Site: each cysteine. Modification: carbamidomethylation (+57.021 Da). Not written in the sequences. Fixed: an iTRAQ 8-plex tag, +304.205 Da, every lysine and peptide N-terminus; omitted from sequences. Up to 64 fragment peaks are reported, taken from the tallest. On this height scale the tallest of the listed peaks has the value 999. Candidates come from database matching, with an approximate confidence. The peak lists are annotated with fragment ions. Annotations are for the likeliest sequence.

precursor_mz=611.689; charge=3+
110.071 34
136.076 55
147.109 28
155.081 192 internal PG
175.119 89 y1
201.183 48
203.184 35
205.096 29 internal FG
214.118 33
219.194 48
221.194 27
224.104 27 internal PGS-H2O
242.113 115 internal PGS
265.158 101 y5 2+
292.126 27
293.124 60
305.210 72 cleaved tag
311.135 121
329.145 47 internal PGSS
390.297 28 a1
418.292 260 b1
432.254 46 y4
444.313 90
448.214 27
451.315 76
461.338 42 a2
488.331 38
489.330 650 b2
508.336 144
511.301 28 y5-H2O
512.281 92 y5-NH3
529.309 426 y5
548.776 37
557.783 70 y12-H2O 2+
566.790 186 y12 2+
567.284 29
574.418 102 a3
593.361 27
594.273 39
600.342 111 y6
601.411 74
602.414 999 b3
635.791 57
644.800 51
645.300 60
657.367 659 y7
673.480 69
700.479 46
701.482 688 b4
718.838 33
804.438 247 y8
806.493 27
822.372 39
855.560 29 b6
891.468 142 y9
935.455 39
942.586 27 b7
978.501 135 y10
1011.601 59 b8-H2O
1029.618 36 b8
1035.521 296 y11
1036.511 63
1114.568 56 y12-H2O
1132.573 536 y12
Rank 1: LALVPGSSFGAPGTVR
Est. probability: 99%
Calculated monoisotopic mass: 1832.0463 Da; Matched intensity: 81%; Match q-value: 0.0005; Taxon: Phaeodactylum tricornutum; Precursor neutral mass: 1832.045 Da; Order taken from the database: G13-V15

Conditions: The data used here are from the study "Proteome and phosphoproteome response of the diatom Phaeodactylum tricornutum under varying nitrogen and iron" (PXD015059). Sample species: Phaeodactylum tricornutum. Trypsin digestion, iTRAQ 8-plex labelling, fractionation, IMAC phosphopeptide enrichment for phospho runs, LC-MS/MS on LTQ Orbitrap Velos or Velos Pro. Proteins were subjected to digestion with trypsin. Source instrument: LTQ Orbitrap Velos.